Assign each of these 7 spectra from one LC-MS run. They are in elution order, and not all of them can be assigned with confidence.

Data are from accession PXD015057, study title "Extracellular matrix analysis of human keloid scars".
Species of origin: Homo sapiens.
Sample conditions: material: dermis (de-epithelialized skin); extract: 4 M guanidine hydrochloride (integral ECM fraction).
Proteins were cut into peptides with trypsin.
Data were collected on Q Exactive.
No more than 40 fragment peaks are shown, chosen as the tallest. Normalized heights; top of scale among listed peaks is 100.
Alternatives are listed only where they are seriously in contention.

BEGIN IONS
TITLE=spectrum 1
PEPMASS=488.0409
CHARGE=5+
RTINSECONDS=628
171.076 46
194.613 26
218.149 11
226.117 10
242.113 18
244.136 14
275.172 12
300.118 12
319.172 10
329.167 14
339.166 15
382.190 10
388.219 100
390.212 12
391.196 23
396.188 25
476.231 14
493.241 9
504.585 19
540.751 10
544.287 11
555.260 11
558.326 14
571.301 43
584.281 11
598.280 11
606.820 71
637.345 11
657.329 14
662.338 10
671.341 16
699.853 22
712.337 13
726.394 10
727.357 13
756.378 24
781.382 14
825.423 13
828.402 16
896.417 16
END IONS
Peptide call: GSP(+15.99)GPAGP(+15.99)KGSP(+15.99)GEAGRP(+15.99)GEAGLP(+15.99)GAK 20% / GSP(+15.99)GP(+15.99)AGPKGSP(+15.99)GEAGRP(+15.99)GEAGLP(+15.99)GAK 15%
Fragment ions (best match): 171.076 [internal P(+15.99)G] | 194.613 [y4^2+] | 218.149 [y2] | 226.117 [internal GPA] | 242.113 [internal AGP(+15.99)] | 275.172 [y3] | 300.118 [internal P(+15.99)GE] | 339.166 [internal P(+15.99)GPA] | 382.190 [b9-18^2+] | 388.219 [y4] | 391.196 [b9^2+] | 396.188 [internal P(+15.99)GPAG] | 504.585 [y16^3+] | 558.326 [y6] | 571.301 [y12^2+] | 584.281 [internal P(+15.99)GEAGR] | 606.820 [y13^2+] | 662.338 [y14-18^2+] | 671.341 [y14^2+] | 699.853 [y15^2+] | 756.378 [y16^2+] | 781.382 [b9] | 828.402 [y18^2+]

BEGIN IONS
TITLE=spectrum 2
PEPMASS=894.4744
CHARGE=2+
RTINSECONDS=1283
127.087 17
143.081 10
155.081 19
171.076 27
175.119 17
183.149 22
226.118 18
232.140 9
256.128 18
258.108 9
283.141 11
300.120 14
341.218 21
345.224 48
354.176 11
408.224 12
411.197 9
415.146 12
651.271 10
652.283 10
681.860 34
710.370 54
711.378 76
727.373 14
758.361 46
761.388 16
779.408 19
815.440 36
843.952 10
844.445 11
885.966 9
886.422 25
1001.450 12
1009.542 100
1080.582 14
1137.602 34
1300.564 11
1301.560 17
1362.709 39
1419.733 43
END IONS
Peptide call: TGPIGPQGAP(+15.99)GKPGPDGLR 60% / TGPIGPQGAPGKP(+15.99)GPDGLR 15%
Fragment ions (best match): 127.087 [internal GP-28] | 143.081 [internal P(+15.99)G-28] | 155.081 [internal GP] | 171.076 [internal P(+15.99)G] | 175.119 [y1] | 226.118 [internal PQ] | 256.128 [b3] | 283.141 [internal GPQ] | 345.224 [y3] | 354.176 [internal PQGA] | 408.224 [b5-18] | 681.860 [y14^2+] | 710.370 [y15^2+] | 711.378 [y7] | 761.388 [b9-18] | 779.408 [b9] | 815.440 [y17^2+] | 843.952 [y18^2+] | 885.966 [prec-17^2+] | 1009.542 [y10] | 1080.582 [y11] | 1137.602 [y12] | 1362.709 [y14] | 1419.733 [y15]

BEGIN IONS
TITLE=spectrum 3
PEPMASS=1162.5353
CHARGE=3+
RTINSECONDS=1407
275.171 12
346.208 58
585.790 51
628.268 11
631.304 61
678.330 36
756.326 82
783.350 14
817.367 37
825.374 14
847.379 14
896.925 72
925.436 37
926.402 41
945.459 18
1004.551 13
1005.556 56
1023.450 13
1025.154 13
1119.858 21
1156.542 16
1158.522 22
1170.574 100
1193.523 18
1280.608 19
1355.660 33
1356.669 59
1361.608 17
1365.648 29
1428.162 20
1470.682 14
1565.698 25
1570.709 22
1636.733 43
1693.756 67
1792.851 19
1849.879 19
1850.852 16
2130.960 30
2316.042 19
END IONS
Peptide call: GAP(+15.99)GDRGEP(+15.99)GPP(+15.99)GPAGFAGPPGADGQPGAKGEP(+15.99)GDAGAK 35%
Fragment ions: 275.171 [y3] | 346.208 [y4] | 585.790 [y13^2+] | 628.268 [internal P(+15.99)GDRGE] | 631.304 [y7] | 678.330 [y15^2+] | 756.326 [b8] | 783.350 [b17^2+] | 817.367 [y9] | 847.379 [b19^2+] | 896.925 [y20^2+] | 925.436 [y21^2+] | 926.402 [b10] | 945.459 [y10] | 1023.450 [b11] | 1156.542 [prec-18^3+] | 1158.522 [b26^2+] | 1170.574 [y13] | 1193.523 [b13] | 1280.608 [y29^2+] | 1355.660 [y15] | 1361.608 [b15] | 1365.648 [y31^2+] | 1428.162 [b32^2+] | 1470.682 [y16] | 1565.698 [b17] | 1570.709 [b35^2+] | 1636.733 [b18] | 1693.756 [b19] | 1792.851 [y20] | 1849.879 [y21] | 2130.960 [b24] | 2316.042 [b26]

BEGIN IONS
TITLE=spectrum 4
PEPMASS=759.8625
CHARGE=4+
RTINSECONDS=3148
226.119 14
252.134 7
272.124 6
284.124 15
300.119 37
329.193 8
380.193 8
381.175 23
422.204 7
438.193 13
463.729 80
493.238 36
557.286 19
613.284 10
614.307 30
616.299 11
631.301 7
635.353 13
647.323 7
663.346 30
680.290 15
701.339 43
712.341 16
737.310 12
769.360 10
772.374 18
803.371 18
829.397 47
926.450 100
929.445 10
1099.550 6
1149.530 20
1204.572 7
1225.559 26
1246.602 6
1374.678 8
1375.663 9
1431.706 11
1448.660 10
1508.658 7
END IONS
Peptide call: GLP(+15.99)GPPGAPGPQGFQGPPGEP(+15.99)GEPGASGPMGPR 20% / GLPGPP(+15.99)GAPGPQGFQGPPGEP(+15.99)GEPGASGPMGPR 20%
Fragment ions (best match): 226.119 [internal PQ] | 252.134 [internal GPP] | 284.124 [internal PGE] | 300.119 [internal GEP(+15.99)] | 329.193 [y3] | 380.193 [internal PGPQ] | 381.175 [internal PPGE] | 422.204 [internal P(+15.99)GPPG] | 463.729 [y10^2+] | 493.238 [internal P(+15.99)GPPGA] | 557.286 [y5] | 613.284 [y13^2+] | 614.307 [y6] | 635.353 [a8] | 663.346 [b8] | 701.339 [y7] | 772.374 [y8] | 803.371 [y17^2+] | 829.397 [y9] | 926.450 [y10] | 1099.550 [b13] | 1225.559 [y13] | 1374.678 [b15] | 1431.706 [b16]

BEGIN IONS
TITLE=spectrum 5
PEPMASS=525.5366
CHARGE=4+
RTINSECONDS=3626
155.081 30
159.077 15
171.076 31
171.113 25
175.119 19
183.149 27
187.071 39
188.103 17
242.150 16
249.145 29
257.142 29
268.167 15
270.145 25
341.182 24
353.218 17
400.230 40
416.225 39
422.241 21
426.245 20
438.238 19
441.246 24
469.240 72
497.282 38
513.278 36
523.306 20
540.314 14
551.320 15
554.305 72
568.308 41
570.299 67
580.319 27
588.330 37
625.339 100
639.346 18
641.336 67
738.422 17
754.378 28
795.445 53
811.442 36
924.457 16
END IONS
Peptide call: GLP(+15.99)GVAGAVGEPGPLGIAGPP(+15.99)GAR 40% / GLP(+15.99)GVAGAVGEP(+15.99)GPLGIAGPPGAR 30%
Fragment ions (best match): 155.081 [internal PG] | 159.077 [internal GE-28] | 171.076 [internal P(+15.99)G] | 171.113 [b2] | 175.119 [y1] | 187.071 [internal GE] | 242.150 [internal GIA] | 257.142 [y5^2+] | 268.167 [internal GPL] | 270.145 [internal P(+15.99)GV] | 341.182 [b4] | 416.225 [y4] | 422.241 [b5-18] | 469.240 [internal P(+15.99)GVAGA] | 513.278 [y5] | 540.314 [a7] | 568.308 [b7] | 570.299 [y6] | 588.330 [y13^2+] | 639.346 [b8] | 641.336 [y7] | 738.422 [b9] | 811.442 [y9]

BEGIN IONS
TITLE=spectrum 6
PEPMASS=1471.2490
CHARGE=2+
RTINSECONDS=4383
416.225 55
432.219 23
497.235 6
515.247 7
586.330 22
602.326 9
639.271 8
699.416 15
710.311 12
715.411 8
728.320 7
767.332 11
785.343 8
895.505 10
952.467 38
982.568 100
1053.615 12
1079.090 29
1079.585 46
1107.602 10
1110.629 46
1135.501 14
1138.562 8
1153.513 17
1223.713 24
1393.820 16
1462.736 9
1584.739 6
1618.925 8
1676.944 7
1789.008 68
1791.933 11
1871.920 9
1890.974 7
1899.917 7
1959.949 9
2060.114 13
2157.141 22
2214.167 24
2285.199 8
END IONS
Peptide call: GPSGEAGTAGPP(+15.99)GTP(+15.99)GPQGLLGAP(+15.99)GILGLPGSR 35%
Fragment ions: 416.225 [y4] | 586.330 [y6] | 639.271 [b8-18] | 699.416 [y7] | 710.311 [b9-18] | 728.320 [b9] | 767.332 [b10-18] | 785.343 [b10] | 982.568 [y10] | 1053.615 [y11] | 1079.090 [y23^2+] | 1079.585 [y23^2+ iso1] | 1107.602 [y24^2+] | 1110.629 [y12] | 1135.501 [b14-18] | 1153.513 [b14] | 1223.713 [y13] | 1393.820 [y15] | 1462.736 [prec-17^2+] | 1618.925 [y17] | 1789.008 [y19] | 1959.949 [b23] | 2060.114 [y22] | 2157.141 [y23] | 2214.167 [y24] | 2285.199 [y25]

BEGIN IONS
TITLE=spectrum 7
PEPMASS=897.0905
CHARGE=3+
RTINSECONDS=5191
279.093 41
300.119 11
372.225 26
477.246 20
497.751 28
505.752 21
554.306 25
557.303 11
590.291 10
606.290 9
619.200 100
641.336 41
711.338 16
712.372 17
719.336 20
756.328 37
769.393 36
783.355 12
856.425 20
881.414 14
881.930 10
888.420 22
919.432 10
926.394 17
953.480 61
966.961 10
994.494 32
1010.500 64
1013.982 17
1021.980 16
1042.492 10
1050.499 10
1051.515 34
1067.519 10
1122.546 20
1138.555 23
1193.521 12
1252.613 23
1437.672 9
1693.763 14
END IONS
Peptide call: no peptide assigned